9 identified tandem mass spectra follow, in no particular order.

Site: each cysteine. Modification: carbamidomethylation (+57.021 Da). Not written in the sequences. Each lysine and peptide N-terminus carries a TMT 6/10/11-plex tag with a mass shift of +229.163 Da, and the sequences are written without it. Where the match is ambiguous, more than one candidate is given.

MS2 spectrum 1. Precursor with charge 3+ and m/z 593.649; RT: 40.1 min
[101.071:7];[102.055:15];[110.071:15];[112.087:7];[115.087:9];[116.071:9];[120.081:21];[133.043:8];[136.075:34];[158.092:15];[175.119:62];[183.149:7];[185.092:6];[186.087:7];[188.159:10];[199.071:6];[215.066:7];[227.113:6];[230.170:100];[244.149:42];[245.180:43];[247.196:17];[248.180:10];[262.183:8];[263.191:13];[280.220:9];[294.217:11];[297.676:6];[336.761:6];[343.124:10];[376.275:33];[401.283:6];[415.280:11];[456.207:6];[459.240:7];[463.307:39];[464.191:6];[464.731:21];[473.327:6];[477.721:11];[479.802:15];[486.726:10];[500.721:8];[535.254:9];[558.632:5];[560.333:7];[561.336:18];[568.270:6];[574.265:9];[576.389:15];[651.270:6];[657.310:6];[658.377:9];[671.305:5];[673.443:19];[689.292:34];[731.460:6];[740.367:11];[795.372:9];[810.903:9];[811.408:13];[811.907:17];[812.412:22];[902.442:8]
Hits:
  KIEELDECER, probability 90%
Modifications: only the fixed ones; Monoisotopic mass: 1777.9286 Da
Peak identities: 102.055 -> imm E, 112.087 -> imm R-17, 133.043 -> imm C(cam), 158.092 -> y(1)-17, 175.119 -> y(1), 230.170 -> tag ion, 294.217 -> b(1)^2, 415.280 -> b(3)^2, 464.191 -> y(3), 479.802 -> b(4)^2, 658.377 -> b(7)^2

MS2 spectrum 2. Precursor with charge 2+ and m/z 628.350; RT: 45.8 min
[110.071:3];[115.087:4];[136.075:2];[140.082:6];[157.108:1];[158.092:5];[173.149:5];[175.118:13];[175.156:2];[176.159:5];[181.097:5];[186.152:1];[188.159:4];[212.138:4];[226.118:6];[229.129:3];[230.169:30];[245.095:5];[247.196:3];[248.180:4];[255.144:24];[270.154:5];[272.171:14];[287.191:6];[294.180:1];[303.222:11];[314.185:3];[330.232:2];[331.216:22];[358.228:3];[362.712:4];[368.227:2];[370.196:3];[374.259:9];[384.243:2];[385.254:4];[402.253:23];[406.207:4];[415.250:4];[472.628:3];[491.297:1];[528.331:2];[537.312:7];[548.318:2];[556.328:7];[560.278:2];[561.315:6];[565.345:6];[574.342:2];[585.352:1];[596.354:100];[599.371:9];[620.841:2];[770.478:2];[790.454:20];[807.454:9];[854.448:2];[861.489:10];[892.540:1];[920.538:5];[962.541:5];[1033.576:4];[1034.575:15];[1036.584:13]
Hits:
  TAPGAPM[Oxidation]LPR, probability 99%
Modifications: oxidation on M7; Monoisotopic mass: 1254.6957 Da
Peak identities: 157.108 -> y(1)-18, 158.092 -> y(1)-17, 175.118 -> y(1), 226.118 -> int(APG), 230.169 -> tag ion, 255.144 -> y(2)-17, 272.171 -> y(2), 303.222 -> a(1), 331.216 -> b(1), 368.227 -> y(3)-17, 374.259 -> a(2), 384.243 -> b(2)-18, 385.254 -> y(3), 402.253 -> b(2), 528.331 -> a(4), 556.328 -> b(4), 565.345 -> y(5)-64, 596.354 -> p-64^2, 790.454 -> y(8)-64, 807.454 -> b(7)-64, 854.448 -> y(8), 861.489 -> y(9)-64, 920.538 -> b(8)-64

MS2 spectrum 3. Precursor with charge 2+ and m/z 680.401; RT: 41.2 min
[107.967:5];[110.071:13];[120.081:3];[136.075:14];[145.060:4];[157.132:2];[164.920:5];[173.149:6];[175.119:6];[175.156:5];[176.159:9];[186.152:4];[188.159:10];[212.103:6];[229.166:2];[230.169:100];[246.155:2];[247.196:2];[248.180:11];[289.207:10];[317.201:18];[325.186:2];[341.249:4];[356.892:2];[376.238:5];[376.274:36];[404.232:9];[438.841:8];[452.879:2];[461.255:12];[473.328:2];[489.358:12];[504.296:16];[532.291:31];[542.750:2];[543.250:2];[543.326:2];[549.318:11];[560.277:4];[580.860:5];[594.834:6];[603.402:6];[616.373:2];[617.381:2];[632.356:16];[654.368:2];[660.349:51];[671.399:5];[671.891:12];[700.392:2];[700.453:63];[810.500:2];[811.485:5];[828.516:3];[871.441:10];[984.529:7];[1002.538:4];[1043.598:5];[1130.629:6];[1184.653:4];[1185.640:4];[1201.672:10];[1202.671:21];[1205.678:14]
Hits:
  SSGAQPNLK, probability 99%
Modifications: only the fixed ones; Monoisotopic mass: 1358.7924 Da
Peak identities: 145.060 -> int(SG), 212.103 -> int(PN), 230.169 -> tag ion, 289.207 -> a(1), 317.201 -> b(1), 325.186 -> int(PNL), 376.238 -> a(2), 376.274 -> y(1), 404.232 -> b(2), 461.255 -> b(3), 489.358 -> y(2), 504.296 -> a(4), 532.291 -> b(4), 603.402 -> y(3), 632.356 -> a(5), 660.349 -> b(5), 671.399 -> p-18^2, 671.891 -> p-17^2, 700.453 -> y(4), 811.485 -> y(5)-17, 828.516 -> y(5), 871.441 -> b(7), 984.529 -> b(8), 1043.598 -> y(8)

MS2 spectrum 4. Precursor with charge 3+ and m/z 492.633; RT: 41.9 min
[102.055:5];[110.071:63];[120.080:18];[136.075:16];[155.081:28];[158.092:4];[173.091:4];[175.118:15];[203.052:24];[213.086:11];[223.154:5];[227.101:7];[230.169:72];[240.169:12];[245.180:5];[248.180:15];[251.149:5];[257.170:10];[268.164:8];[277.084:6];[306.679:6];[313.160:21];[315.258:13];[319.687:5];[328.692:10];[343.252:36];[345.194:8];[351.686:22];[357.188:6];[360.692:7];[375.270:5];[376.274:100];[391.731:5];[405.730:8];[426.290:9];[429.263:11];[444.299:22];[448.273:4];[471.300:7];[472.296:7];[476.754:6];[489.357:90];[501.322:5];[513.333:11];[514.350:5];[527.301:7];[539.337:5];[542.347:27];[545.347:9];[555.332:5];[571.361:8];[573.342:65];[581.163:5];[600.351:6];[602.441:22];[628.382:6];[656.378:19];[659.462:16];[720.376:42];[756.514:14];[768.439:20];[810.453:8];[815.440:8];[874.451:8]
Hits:
  ITEM[Oxidation]PGIIK, probability 99%
Modifications: oxidation on M4; Monoisotopic mass: 1474.8835 Da
Peak identities: 102.055 -> imm E, 155.081 -> int(PG), 230.169 -> tag ion, 245.180 -> y(2)^2, 268.164 -> int(PGI), 277.084 -> int(EM[Oxidation]), 315.258 -> a(1), 343.252 -> b(1), 376.274 -> y(1), 426.290 -> b(2)-18, 444.299 -> b(2), 471.300 -> p-64^3, 489.357 -> y(2), 545.347 -> a(3), 555.332 -> b(3)-18, 573.342 -> b(3), 602.441 -> y(3), 656.378 -> b(4)-64, 659.462 -> y(4), 720.376 -> b(4), 756.514 -> y(5), 810.453 -> b(6)-64, 874.451 -> b(6)

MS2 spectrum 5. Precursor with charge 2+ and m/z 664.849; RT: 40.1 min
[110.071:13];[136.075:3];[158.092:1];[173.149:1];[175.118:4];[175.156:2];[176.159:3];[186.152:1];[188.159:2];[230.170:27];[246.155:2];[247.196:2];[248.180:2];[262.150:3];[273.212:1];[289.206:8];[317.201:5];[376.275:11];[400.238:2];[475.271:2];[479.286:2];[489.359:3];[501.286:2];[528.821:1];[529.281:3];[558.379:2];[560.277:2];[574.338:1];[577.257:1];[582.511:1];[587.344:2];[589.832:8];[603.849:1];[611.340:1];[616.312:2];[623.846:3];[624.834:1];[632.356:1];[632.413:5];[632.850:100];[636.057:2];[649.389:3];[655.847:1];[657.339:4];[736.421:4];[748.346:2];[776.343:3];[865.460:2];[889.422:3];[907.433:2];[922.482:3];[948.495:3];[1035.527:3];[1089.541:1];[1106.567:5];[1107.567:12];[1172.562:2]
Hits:
  SM[Oxidation]ESCLK, probability 90%
Modifications: oxidation on M2; Monoisotopic mass: 1327.6882 Da
Peak identities: 230.170 -> tag ion, 289.206 -> a(1), 317.201 -> b(1), 376.275 -> y(1), 400.238 -> b(2)-64, 489.359 -> y(2), 529.281 -> b(3)-64, 616.312 -> b(4)-64, 632.356 -> y(3)-17, 632.850 -> p-64^2, 649.389 -> y(3), 655.847 -> p-18^2, 736.421 -> y(4), 776.343 -> b(5)-64, 865.460 -> y(5), 889.422 -> b(6)-64, 948.495 -> y(6)-64

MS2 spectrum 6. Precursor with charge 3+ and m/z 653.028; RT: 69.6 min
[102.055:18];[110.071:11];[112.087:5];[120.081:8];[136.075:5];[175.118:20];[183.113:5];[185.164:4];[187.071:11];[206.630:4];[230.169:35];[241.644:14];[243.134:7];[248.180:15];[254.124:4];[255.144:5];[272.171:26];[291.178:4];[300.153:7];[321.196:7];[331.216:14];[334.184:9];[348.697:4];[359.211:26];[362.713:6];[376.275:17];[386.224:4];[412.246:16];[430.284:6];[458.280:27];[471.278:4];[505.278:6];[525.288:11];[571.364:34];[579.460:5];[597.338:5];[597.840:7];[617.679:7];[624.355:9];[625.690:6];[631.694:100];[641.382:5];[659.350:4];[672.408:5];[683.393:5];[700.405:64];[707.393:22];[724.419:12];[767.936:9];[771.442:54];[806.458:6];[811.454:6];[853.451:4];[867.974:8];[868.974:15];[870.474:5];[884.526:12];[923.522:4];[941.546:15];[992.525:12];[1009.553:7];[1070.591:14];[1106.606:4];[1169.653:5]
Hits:
  EVLEALGEVM[Oxidation]VNRPR, probability 99%
Modifications: oxidation on M10; Monoisotopic mass: 1956.0665 Da
Peak identities: 102.055 -> imm E, 112.087 -> imm R-17, 175.118 -> y(1), 187.071 -> int(GE), 230.169 -> tag ion, 243.134 -> int(LE), 255.144 -> y(2)-17, 272.171 -> y(2), 300.153 -> int(LGE), 321.196 -> y(5)^2, 331.216 -> a(1), 359.211 -> b(1), 430.284 -> a(2), 458.280 -> b(2), 525.288 -> y(4)-17, 571.364 -> b(3), 624.355 -> y(5)-17, 631.694 -> p-64^3, 641.382 -> y(5), 672.408 -> a(4), 700.405 -> b(4), 724.419 -> y(6)-64, 771.442 -> b(5), 884.526 -> b(6), 941.546 -> b(7), 1009.553 -> y(9)-64, 1070.591 -> b(8), 1169.653 -> b(9)

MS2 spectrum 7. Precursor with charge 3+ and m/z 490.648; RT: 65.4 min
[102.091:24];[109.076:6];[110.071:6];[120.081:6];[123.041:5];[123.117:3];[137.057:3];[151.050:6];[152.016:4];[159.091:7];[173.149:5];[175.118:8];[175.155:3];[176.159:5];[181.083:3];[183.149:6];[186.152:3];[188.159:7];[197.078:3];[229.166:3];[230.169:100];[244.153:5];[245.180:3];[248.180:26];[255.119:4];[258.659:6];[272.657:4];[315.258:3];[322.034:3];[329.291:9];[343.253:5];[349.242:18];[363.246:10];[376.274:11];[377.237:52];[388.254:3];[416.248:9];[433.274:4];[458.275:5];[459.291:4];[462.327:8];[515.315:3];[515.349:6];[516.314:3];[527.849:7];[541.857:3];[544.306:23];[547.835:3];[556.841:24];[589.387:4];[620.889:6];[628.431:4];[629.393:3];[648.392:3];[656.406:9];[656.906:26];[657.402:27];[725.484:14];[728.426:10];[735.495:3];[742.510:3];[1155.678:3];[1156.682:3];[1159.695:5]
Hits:
  WQLAPLRK, probability 99%
Modifications: only the fixed ones; Monoisotopic mass: 1468.9284 Da
Peak identities: 159.091 -> imm W, 230.169 -> tag ion, 363.246 -> y(4)-17^2, 376.274 -> y(1), 388.254 -> a(1), 416.248 -> b(1), 515.349 -> y(2)-17, 516.314 -> a(2), 527.849 -> y(7)^2, 544.306 -> b(2), 547.835 -> b(7)^2, 628.431 -> y(3)-17, 629.393 -> a(3), 725.484 -> y(4)-17, 728.426 -> b(4), 742.510 -> y(4)

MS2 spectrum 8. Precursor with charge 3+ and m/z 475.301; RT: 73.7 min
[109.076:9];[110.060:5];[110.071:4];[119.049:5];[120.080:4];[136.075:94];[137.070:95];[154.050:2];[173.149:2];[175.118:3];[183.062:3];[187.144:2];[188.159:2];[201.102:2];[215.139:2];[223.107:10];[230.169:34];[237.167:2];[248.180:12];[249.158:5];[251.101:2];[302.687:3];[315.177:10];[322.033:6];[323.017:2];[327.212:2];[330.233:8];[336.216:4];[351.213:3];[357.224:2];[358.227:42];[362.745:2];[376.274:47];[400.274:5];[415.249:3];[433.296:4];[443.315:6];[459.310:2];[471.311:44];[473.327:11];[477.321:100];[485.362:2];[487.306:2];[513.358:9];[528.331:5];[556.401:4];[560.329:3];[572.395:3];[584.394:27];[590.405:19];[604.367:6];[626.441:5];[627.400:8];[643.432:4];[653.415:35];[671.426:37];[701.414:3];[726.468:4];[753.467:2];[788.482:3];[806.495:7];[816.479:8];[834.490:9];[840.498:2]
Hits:
  QLLSYITK, probability 99%
Modifications: only the fixed ones; Monoisotopic mass: 1422.8852 Da
Peak identities: 136.075 -> imm Y, 187.144 -> int(IT-28), 215.139 -> int(IT), 223.107 -> int(SY-28), 230.169 -> tag ion, 251.101 -> int(SY), 330.233 -> a(1), 358.227 -> b(1), 376.274 -> y(1), 443.315 -> a(2), 459.310 -> y(2)-18, 471.311 -> b(2), 477.321 -> y(2), 556.401 -> a(3), 572.395 -> y(3)-18, 584.394 -> b(3), 590.405 -> y(3), 643.432 -> a(4), 653.415 -> b(4)-18, 671.426 -> b(4), 753.467 -> y(4), 806.495 -> a(5), 816.479 -> b(5)-18, 834.490 -> b(5), 840.498 -> y(5)

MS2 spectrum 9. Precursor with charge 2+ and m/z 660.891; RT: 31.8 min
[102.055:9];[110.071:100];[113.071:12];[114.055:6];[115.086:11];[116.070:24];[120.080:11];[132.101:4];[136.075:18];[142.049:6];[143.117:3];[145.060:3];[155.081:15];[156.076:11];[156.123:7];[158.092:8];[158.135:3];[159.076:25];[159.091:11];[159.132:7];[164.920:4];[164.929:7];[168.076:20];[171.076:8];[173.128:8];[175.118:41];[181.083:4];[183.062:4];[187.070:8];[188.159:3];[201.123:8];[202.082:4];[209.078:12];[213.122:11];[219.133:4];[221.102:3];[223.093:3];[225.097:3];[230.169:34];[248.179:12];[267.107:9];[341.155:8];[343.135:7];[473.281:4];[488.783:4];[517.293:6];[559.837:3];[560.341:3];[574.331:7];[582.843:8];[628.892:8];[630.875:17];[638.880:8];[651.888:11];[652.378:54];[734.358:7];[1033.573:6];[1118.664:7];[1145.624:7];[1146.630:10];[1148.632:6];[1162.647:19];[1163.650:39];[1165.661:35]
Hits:
  KCTQGLR, probability 98%
Modifications: only the fixed ones; Monoisotopic mass: 1319.7749 Da
Peak identities: 158.092 -> y(1)-17, 175.118 -> y(1), 230.169 -> tag ion, 473.281 -> y(4), 488.783 -> b(4)^2, 517.293 -> b(5)^2, 574.331 -> y(5), 651.888 -> p-18^2, 652.378 -> p-17^2, 734.358 -> y(6), 1033.573 -> b(5)

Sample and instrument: Species of origin: Mus musculus. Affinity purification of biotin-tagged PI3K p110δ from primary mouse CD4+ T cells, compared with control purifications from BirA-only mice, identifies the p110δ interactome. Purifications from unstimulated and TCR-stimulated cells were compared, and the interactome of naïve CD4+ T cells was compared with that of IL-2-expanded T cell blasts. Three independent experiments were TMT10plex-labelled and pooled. Conditions of this sample: material: CD4+ T cell blasts; extract: streptavidin affinity purification; mixed: p110δ-AviTag vs control pull-down, unstimulated vs TCR-stimulated. Proteolysis: trypsin. Note that the data were acquired on Q Exactive Plus with HCD fragmentation.